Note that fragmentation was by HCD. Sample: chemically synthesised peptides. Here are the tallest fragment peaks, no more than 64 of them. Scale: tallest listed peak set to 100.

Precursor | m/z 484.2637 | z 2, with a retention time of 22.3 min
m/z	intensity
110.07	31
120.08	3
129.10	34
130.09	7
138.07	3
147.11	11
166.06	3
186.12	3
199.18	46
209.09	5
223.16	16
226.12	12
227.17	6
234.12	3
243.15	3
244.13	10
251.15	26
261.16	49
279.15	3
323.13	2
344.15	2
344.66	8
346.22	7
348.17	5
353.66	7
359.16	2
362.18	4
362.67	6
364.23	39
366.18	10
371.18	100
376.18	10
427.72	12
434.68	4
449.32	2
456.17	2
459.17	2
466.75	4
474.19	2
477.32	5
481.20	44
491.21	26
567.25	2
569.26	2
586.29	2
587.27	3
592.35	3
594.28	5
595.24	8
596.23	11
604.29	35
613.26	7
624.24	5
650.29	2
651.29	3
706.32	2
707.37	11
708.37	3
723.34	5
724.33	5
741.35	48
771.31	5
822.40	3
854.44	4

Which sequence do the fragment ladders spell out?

The precursor has m/z 484.2637 and charge 2+, which gives a neutral mass of 966.513 Da.

We read the y series from the C-terminus, starting from water plus a proton (19.018):
y1 147.11: +128.09 = K
y2 261.16: +114.05 = N
y3 376.18: +115.02 = D
y4 491.21: +115.03 = D
y5 604.29: +113.08 = L/I
y6 741.35: +137.06 = H
y7 854.44: +113.09 = L/I
MH+ - last y ion: 113.08 = L/I

b series, read from the N-terminus, starting from a proton (1.007):
b2 227.17: +226.16 = possibly L/I + L/I
b3 364.23: +137.06 = H
b4 477.32: +113.09 = L/I
b5 592.35: +115.03 = D
b6 707.37: +115.02 = D
From the end of the b ladder to the whole peptide (MH+, less water): 242.14 = a gap consistent with E + L/I, or K + N

The assignment is LIHIDDNK, and calculation gives its mass as 966.513 Da. The mass differences alone cannot distinguish L from I.

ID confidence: high, 99%
Marked peaks: 110.07: imm(H); 129.10: y(1)-18; 130.09: y(1)-17; 147.11: y(1); 199.18: a(2); 223.16: int. IH-28; 227.17: b(2); 243.15: y(2)-18; 244.13: y(2)-17; 251.15: int. IH; 261.16: y(2); 344.15: int. IDD; 346.22: b(3)-18; 359.16: y(3)-17; 362.18: y(6)-18^2; 362.67: y(6)-17^2; 364.23: b(3); 366.18: int. HID; 371.18: y(6)^2; 376.18: y(3); 427.72: y(7)^2; 449.32: a(4); 474.19: y(4)-17; 477.32: b(4); 481.20: int. HIDD; 491.21: y(4); 586.29: y(5)-18; 587.27: y(5)-17; 592.35: b(5); 604.29: y(5); 707.37: b(6); 723.34: y(6)-18; 724.33: y(6)-17; 741.35: y(6); 854.44: y(7)